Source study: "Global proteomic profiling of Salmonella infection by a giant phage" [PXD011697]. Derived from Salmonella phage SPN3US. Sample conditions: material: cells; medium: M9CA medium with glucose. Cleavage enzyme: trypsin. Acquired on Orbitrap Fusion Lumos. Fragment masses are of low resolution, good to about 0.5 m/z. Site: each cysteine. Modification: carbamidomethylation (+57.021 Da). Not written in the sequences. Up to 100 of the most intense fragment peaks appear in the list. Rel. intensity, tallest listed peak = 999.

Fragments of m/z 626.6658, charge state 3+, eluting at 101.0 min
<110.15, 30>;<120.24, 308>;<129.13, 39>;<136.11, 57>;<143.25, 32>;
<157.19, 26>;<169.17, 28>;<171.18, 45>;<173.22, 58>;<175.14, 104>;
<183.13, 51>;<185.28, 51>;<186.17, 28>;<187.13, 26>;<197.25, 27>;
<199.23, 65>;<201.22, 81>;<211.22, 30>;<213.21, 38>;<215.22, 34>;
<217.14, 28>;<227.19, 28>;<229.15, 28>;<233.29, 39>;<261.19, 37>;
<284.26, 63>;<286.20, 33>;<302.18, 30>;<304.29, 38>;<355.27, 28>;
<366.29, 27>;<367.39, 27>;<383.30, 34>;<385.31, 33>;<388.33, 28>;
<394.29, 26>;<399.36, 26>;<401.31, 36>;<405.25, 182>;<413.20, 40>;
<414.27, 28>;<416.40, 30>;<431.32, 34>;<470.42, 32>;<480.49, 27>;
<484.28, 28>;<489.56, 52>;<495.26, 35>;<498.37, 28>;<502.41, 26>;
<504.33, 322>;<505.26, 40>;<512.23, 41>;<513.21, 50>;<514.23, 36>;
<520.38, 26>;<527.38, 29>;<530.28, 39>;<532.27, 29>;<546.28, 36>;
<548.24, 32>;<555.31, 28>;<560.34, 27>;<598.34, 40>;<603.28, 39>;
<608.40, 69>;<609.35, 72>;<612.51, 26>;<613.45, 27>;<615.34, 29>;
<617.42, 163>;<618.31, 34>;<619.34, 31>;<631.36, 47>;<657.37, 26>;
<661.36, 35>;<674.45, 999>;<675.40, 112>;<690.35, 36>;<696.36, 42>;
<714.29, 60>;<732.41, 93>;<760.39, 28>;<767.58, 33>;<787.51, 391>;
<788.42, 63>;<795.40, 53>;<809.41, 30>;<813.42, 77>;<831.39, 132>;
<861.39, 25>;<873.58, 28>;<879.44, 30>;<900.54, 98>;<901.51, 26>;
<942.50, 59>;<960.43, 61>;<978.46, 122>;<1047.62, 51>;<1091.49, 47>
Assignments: 175.14 = y(1) | 304.29 = y(2) | 405.25 = y(3) | 504.33 = y(4) | 617.42 = y(5) | 674.45 = y(6) | 787.51 = y(7) | 900.54 = y(8) | 1047.62 = y(9) | 201.22 = b(2) | 302.18 = b(3) | 431.32 = b(4) | 603.28 = b(6) | 732.41 = b(7) | 831.39 = b(8) | 978.46 = b(9) | 1091.49 = b(10) | 157.19 = y(1)-H2O | 286.20 = y(2)-H2O | 183.13 = b(2)-H2O | 413.20 = b(4)-H2O | 714.29 = b(7)-H2O | 120.24 = immonium F | 505.26 = y(4) iso1 | 618.31 = y(5) iso1 | 675.40 = y(6) iso1 | 788.42 = y(7) iso1 | 901.51 = y(8) iso1
Best candidate: VTTEN(+0.98)GEVFLLGLVTER - strong, 95%
Chemical formula: C83H136N20O29 | Calculated mass: 1876.9782 Da | Precursor mass error: -1.4 ppm | Explained intensity: 59% | Neutral mass: 1876.976 Da | Order not fixed by the main ion series: V1-T2, N5-G6